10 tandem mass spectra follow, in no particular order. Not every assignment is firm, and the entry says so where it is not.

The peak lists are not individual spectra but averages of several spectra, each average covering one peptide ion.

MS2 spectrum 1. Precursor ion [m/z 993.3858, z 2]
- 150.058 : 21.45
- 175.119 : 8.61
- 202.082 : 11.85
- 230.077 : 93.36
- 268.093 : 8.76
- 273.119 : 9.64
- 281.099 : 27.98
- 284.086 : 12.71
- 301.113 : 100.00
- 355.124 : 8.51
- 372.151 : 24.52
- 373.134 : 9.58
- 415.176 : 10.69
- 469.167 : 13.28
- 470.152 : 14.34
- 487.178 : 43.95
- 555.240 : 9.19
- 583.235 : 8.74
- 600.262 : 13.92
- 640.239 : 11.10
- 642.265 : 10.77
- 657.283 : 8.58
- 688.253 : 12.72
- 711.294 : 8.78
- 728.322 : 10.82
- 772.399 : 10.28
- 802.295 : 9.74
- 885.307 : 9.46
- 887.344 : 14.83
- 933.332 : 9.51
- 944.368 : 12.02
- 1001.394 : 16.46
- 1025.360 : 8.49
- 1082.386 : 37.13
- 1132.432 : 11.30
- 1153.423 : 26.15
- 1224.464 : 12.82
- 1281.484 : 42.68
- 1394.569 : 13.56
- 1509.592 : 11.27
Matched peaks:
m/z 150.058: y_1 +M
m/z 281.099: y_2 +M
m/z 885.307: y_10
m/z 230.077: b_2 +ND
m/z 301.113: b_3 +A
m/z 372.151: b_4 +A
m/z 487.178: b_5 +D
m/z 600.262: b_6 +L
m/z 657.283: b_7 +G
m/z 728.322: b_8 +A
m/z 284.086: b_3-NH3
m/z 355.124: b_4-NH3
m/z 469.167: b_5-H2O
m/z 470.152: b_5-NH3
m/z 583.235: b_6-NH3
m/z 711.294: b_8-NH3
m/z 202.082: a_2
m/z 273.119: a_3
m/z 373.134: internal-DAAD
Assignment: NDAADLGAAGGM[Carbamidomethyl]GGMGGMGGMM (45%); NDAADLGAAGGMGGM[Carbamidomethyl]GGMGGMM (25%); NDAADLGAAGGMGGMGGM[Carbamidomethyl]GGMM (20%)
Positional isomers that this scan does not fully resolve.

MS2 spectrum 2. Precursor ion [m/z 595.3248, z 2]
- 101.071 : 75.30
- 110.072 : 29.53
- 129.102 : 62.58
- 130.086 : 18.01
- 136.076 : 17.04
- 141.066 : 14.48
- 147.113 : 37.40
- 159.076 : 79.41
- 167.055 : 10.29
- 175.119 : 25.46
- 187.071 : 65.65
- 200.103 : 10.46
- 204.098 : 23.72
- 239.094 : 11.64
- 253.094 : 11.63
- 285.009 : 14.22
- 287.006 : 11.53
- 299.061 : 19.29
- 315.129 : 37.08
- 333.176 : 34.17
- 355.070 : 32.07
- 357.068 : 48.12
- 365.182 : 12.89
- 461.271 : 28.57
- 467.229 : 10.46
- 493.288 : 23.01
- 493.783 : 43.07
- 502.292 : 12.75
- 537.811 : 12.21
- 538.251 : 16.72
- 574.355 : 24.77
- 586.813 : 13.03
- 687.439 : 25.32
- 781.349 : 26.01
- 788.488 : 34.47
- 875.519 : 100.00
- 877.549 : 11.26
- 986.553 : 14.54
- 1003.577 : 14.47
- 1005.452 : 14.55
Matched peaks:
m/z 147.113: y_1 +K
m/z 333.176: y_3 +GE
m/z 461.271: y_4 +K
m/z 574.355: y_5 +L
m/z 687.439: y_6 +L
m/z 788.488: y_7 +T
m/z 875.519: y_8 +S
m/z 1003.577: y_9 +Q
m/z 502.292: y_9++
m/z 537.811: y_10++ +A
m/z 187.071: b_2 +DA
m/z 315.129: b_3 +Q
m/z 129.102: y_1-H2O
m/z 130.086: y_1-NH3
m/z 986.553: y_9-NH3
m/z 493.288: y_9-H2O++
m/z 493.783: y_9-NH3++
m/z 159.076: a_2
m/z 586.813: prec-NH3++
m/z 200.103: internal-AQ
m/z 101.071: imm(Q)
Assignment: DAQSTLLKGEK (99%)

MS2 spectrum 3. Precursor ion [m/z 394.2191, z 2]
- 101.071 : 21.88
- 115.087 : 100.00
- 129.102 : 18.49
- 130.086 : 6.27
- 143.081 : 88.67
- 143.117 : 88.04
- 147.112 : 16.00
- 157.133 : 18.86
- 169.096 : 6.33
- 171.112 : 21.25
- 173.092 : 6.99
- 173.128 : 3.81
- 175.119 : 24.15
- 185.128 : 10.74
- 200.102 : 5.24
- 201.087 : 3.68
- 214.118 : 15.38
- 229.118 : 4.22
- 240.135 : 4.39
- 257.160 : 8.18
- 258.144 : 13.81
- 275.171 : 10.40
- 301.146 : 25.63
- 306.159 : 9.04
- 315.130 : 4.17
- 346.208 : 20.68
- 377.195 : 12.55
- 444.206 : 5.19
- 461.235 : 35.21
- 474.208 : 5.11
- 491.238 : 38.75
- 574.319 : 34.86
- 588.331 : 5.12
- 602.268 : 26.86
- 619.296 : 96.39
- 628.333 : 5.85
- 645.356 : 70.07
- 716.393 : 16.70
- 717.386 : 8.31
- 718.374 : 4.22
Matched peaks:
m/z 147.112: y_1 +K
m/z 275.171: y_2 +Q
m/z 346.208: y_3 +A
m/z 461.235: y_4 +D
m/z 574.319: y_5 +L
m/z 645.356: y_6 +A
m/z 716.393: y_7 +A
m/z 143.081: b_2 +AA
m/z 214.118: b_3 +A
m/z 129.102: y_1-H2O
m/z 130.086: y_1-NH3
m/z 257.160: y_2-H2O
m/z 258.144: y_2-NH3
m/z 444.206: y_4-NH3
m/z 628.333: y_6-NH3
m/z 115.087: a_2
m/z 157.133: internal-AL-CO
m/z 185.128: internal-AL
m/z 200.102: internal-AQ
m/z 229.118: internal-LD
m/z 315.130: internal-DAQ
m/z 101.071: imm(Q)
m/z 717.386: y_7 isotope
Assignment: AAALDAQK (99%)

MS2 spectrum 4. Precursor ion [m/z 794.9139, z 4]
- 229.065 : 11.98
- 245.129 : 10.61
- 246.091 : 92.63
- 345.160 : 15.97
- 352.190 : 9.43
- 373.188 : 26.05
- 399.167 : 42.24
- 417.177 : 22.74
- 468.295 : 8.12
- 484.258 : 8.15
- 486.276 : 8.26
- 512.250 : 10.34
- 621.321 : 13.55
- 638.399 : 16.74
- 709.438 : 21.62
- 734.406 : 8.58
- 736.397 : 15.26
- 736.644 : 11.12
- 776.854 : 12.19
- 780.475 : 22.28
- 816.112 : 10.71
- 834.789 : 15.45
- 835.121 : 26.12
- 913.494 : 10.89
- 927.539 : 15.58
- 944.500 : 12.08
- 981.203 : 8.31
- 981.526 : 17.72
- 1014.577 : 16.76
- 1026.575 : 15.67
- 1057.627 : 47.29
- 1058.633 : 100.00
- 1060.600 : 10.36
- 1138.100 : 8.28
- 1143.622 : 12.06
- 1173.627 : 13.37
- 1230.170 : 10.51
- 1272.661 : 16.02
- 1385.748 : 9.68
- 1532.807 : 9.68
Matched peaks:
m/z 468.295: y_4
m/z 638.399: y_6 +GL
m/z 709.438: y_7 +A
m/z 780.475: y_8 +A
m/z 927.539: y_9 +F
m/z 1014.577: y_10 +S
m/z 1143.622: y_11 +E
m/z 1272.661: y_12 +E
m/z 1385.748: y_13 +L
m/z 1532.807: y_14 +F
m/z 1138.100: y_21++
m/z 1173.627: y_22++ +A
m/z 1230.170: y_23++ +L
m/z 246.091: b_2 +MN
m/z 345.160: b_3 +V
m/z 229.065: b_2-NH3
m/z 245.129: internal-PF
Assignment: MNVPFQ[Deamidated]LADSALDKLFLEESFAAGLHALK (99%)

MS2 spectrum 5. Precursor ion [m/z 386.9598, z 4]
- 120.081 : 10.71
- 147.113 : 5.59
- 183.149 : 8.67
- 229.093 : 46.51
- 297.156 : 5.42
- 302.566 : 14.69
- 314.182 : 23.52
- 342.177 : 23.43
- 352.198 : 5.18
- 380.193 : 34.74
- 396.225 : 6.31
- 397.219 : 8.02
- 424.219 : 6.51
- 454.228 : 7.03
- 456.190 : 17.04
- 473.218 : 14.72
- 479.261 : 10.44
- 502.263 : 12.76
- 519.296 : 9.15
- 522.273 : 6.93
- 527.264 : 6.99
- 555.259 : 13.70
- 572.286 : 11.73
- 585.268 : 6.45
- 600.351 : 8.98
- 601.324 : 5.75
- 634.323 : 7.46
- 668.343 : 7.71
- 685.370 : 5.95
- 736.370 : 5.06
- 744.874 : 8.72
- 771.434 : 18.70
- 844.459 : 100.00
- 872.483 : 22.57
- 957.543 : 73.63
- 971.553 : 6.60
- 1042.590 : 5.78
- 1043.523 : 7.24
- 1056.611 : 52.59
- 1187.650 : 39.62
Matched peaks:
m/z 147.113: y_1 +K
m/z 229.093: b_3 +GGN
m/z 342.177: b_4 +L
m/z 473.218: b_5 +M
m/z 572.286: b_6 +V
m/z 685.370: b_7 +L
m/z 456.190: b_5-NH3
m/z 555.259: b_6-NH3
m/z 668.343: b_7-NH3
m/z 314.182: a_4
m/z 454.228: internal-PLDQ
Assignment: GGNLMVLPLDQM[Oxidation]LK (35%); GGNLM[Oxidation]VLPLDQMLK (30%); GGNLMVLP[Oxidation]LDQMLK (25%)
Positional isomers that this scan does not fully resolve.

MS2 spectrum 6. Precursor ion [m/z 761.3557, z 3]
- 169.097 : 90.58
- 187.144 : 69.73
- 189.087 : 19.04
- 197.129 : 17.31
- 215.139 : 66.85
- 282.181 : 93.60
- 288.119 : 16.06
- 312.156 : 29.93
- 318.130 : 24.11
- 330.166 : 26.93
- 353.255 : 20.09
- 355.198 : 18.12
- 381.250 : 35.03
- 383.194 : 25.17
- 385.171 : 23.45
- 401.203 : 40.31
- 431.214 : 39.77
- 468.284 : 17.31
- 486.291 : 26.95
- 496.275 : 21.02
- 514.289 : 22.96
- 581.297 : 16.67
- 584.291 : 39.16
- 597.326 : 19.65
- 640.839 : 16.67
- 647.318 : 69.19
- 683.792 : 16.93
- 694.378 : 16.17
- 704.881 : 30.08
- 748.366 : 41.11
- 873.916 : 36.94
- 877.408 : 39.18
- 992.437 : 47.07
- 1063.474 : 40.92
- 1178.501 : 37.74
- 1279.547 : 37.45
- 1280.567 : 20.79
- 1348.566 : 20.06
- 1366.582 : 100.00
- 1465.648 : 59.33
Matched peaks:
m/z 215.139: b_2 +LT
m/z 330.166: b_3 +D
m/z 431.214: b_4 +T
m/z 647.318: y_6-H2O
m/z 1366.582: y_12-H2O
m/z 683.792: y_12-H2O++
m/z 197.129: b_2-H2O
m/z 312.156: b_3-H2O
m/z 581.297: b_6-H2O
m/z 694.378: b_7-H2O
m/z 187.144: a_2
m/z 282.181: internal-PAI
m/z 288.119: internal-TDA
m/z 318.130: internal-TDT
m/z 381.250: internal-PAIV
m/z 385.171: internal-DTPA
m/z 468.284: internal-PAIVS
Assignment: LTDTPAIVSTDADEM[Carbamidomethyl]STQMAK (35%); LTDTPAIVSTDADEMSTQM[Carbamidomethyl]AK (20%)
Positional isomers that this scan does not fully resolve.

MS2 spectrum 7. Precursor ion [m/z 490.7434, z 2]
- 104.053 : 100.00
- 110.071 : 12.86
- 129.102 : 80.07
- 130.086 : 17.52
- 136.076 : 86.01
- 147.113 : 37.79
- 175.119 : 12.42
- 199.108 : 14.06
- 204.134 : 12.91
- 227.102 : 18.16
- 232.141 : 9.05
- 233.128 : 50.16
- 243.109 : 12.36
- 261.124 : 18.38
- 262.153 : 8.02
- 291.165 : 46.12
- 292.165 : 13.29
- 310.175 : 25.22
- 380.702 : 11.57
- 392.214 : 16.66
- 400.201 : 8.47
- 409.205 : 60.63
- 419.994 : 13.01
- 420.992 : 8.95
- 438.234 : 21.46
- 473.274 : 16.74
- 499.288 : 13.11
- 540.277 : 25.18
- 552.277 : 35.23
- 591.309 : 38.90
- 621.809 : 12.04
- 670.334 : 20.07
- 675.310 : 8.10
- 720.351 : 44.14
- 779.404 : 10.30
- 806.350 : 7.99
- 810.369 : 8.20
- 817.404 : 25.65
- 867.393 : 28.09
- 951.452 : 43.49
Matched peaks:
m/z 175.119: y_1 +R
m/z 232.141: y_2 +G
m/z 810.369: y_8
m/z 867.393: y_9 +G
m/z 806.350: b_9
Assignment: IGGSATFN[Deamidated]GR (90%)

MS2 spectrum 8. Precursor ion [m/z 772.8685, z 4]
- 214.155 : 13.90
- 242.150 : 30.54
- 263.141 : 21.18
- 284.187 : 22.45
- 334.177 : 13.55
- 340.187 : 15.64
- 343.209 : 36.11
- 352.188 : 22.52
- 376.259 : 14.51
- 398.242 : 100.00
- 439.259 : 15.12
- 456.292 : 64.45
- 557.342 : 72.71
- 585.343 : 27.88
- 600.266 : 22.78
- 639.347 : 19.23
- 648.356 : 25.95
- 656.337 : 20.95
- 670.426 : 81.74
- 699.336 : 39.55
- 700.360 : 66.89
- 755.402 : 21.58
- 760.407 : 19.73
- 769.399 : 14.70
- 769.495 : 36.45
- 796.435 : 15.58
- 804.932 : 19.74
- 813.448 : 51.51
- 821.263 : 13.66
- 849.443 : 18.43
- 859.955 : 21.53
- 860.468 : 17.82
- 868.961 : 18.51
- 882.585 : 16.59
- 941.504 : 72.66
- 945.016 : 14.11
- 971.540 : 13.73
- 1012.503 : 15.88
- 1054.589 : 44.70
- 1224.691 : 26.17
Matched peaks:
m/z 343.209: y_3 +PAR
m/z 456.292: y_4 +L
m/z 557.342: y_5 +T
m/z 670.426: y_6 +I
m/z 769.495: y_7 +V
m/z 882.585: y_8 +L
m/z 600.266: b_5
m/z 699.336: b_6 +V
m/z 340.187: internal-PEL
m/z 439.259: internal-PELV
Assignment: MEPELVC[Carbamidomethyl]DSDDLDALMDADALVITLPAR (90%)

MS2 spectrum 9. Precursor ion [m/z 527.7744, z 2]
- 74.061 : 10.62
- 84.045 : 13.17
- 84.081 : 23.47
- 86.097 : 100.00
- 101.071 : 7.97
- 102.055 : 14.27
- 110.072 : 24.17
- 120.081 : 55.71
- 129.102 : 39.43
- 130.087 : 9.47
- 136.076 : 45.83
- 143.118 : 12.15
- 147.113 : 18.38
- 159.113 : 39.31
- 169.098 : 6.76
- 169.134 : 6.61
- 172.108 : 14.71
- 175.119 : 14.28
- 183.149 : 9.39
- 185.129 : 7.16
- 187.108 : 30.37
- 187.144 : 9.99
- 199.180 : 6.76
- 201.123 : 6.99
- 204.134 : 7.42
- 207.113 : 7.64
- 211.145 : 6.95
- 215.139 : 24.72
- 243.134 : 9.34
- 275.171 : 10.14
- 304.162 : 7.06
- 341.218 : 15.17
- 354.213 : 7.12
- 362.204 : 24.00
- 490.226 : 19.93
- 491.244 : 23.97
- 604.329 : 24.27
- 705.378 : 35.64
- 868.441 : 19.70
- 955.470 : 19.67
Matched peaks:
m/z 147.113: y_1 +K
m/z 275.171: y_3 +GA
m/z 362.204: y_4 +S
m/z 491.244: y_5 +E
m/z 604.329: y_6 +I
m/z 705.378: y_7 +T
m/z 868.441: y_8 +F[Oxidation]
m/z 955.470: y_9 +S
m/z 187.108: b_2 +VS
m/z 129.102: y_1-H2O
m/z 130.087: y_1-NH3
m/z 201.123: y_2-NH3
m/z 169.098: b_2-H2O
m/z 159.113: a_2
m/z 187.144: internal-TI-CO
m/z 215.139: internal-TI
m/z 243.134: internal-IE
m/z 74.061: imm(T)
m/z 84.045: imm(E-H2O)
m/z 84.081: imm(K-NH3)
m/z 86.097: imm(L/I)
m/z 102.055: imm(E)
m/z 120.081: imm(F)
Assignment: VSF[Oxidation]TIESGAK (99%)

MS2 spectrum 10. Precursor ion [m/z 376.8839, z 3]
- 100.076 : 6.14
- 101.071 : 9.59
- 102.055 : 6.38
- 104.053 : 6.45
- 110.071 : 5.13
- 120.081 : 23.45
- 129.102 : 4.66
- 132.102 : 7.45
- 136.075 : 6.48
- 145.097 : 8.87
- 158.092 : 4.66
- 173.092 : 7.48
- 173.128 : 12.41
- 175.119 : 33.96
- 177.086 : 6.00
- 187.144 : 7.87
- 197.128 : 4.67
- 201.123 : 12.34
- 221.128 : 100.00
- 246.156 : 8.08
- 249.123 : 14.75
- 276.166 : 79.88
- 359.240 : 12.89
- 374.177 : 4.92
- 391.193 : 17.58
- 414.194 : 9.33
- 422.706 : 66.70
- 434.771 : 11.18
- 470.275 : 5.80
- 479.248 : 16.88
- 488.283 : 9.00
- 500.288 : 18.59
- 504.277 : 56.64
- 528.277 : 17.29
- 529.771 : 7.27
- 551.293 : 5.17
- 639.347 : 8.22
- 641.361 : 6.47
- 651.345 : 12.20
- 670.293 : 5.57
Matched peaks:
m/z 175.119: y_1 +R
m/z 246.156: y_2 +A
m/z 359.240: y_3 +L
m/z 488.283: y_4 +E
m/z 528.277: b_4
m/z 641.361: b_5 +L
m/z 158.092: y_1-NH3
m/z 470.275: y_4-H2O
m/z 500.288: a_4
m/z 102.055: imm(E)
Assignment: LREELELAR (90%)

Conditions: Species of origin: Escherichia coli. Fragmented using HCD.